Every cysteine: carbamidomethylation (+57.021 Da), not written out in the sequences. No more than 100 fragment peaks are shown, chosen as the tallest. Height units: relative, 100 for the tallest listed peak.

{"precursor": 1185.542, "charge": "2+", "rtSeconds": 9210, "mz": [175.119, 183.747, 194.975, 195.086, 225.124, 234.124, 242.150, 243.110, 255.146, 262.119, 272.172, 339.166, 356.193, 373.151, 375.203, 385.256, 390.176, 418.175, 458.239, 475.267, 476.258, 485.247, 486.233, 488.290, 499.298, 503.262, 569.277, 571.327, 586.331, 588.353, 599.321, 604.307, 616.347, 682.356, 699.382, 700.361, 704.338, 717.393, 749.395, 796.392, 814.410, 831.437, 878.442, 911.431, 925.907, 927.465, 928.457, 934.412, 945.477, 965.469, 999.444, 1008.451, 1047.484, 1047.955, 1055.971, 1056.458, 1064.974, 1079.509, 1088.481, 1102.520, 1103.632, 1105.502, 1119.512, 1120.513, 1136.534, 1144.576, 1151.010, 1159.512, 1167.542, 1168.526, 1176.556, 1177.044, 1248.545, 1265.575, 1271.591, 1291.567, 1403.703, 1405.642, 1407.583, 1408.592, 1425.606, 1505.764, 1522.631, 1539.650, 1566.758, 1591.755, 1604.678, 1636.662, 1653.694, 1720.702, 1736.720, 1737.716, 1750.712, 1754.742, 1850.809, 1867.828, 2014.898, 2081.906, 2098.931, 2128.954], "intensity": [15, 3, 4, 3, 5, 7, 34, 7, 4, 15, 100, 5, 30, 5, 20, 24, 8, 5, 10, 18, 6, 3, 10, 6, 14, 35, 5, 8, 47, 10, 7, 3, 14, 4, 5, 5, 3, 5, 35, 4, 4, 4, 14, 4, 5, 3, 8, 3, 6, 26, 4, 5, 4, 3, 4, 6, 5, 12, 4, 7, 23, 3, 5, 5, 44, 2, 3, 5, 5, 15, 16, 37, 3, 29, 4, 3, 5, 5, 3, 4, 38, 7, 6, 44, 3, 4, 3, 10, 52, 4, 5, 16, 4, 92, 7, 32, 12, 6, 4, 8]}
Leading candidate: LQNFLTNNCEGNSEYSNLPR, probability 0.99
PTMs: only the fixed ones; Formula: C99H152N30O36S; Calculated monoisotopic mass: 2369.0706 Da; Share of listed intensity explained: 81%; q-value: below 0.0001; Observed mass: 2369.069 Da; Residues whose order the peaks leave open: L1-Q2
Marked peaks:
ion	m/z
y1	175.12
b2-NH3	225.12
NF-CO internal	234.12
b2	242.15
QN internal	243.11
y2-NH3	255.15
NF internal	262.12
y2	272.17
b3-NH3	339.17
b3	356.19
NFL internal	375.20
y3	385.26
QNF internal	390.18
a4	475.27
b4-H2O	485.25
b4-NH3	486.23
y4	499.30
b4	503.26
y5	586.33
a5	588.35
b5-NH3	599.32
b5	616.35
b6-H2O	699.38
b6-NH3	700.36
b6	717.39
y6	749.40
b7-NH3	814.41
b7	831.44
y7	878.44
y16-NH3++	925.91
b8-H2O	927.47
b8-NH3	928.46
y16++	934.41
b8	945.48
y8	965.47
y17-NH3++	999.44
y18-H2O++	1055.97
y18-NH3++	1056.46
y18++	1064.97
y9	1079.51
b9-NH3	1088.48
b9	1105.50
y10-NH3	1119.51
y10-NH3 isotope	1120.51
y10	1136.53
y11-NH3	1248.55
y11	1265.58
b11	1291.57
y12-NH3	1408.59
y12	1425.61
y13-NH3	1522.63
y13	1539.65
b14-NH3	1604.68
y14-NH3	1636.66
y14	1653.69
y15-H2O	1736.72
y15-NH3	1737.72
y15	1754.74
y16-NH3	1850.81
y16	1867.83
y17	2014.90
b18-NH3	2081.91
b18	2098.93
y18	2128.95

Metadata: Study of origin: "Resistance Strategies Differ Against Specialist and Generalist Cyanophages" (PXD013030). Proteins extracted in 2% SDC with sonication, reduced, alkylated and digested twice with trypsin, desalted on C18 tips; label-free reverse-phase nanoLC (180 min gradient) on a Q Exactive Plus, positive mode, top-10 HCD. enzyme=trypsin. Which fragmentation method? HCD.